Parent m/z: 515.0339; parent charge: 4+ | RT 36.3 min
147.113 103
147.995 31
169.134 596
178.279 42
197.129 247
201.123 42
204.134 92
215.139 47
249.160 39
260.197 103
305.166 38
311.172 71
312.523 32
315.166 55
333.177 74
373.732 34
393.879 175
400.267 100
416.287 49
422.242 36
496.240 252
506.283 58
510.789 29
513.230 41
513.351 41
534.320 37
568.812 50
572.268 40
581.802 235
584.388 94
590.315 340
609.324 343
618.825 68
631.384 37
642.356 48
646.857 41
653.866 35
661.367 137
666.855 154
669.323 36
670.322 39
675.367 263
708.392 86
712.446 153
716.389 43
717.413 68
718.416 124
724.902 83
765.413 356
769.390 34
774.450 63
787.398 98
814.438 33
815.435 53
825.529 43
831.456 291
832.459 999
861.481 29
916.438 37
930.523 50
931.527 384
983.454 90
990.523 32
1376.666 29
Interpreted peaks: y1+ (147.113) | internal LT-H2O (197.129) | y2+ (204.134) | internal LT (215.139) | y5++ (305.166) | y3-H2O+ (315.166) | y3+ (333.177) | b10+++ (393.879) | y4+ (496.240) | b10-NH3++ (581.802) | b10++ (590.315) | y5+ (609.324) | b11++ (646.857) | b12-NH3++ (666.855) | b12++ (675.367) | y6+ (708.392) | b13-NH3++ (716.389) | b13++ (724.902) | y7+ (765.413) | y15-NH3++ (814.438) | b7-H2O+ (832.459)
Rank 1: (+43.01)-RGRDKPPLTDIGVLYEGK 30%
Observed mass: 2056.106 Da

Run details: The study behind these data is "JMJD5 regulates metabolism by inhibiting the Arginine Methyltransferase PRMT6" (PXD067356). The study covers Homo sapiens and Mus musculus. Conditions of this sample: genotype: JMJD5 catalytically dead mutant. Proteolysis: trypsin. Acquired on Orbitrap Fusion Lumos with HCD.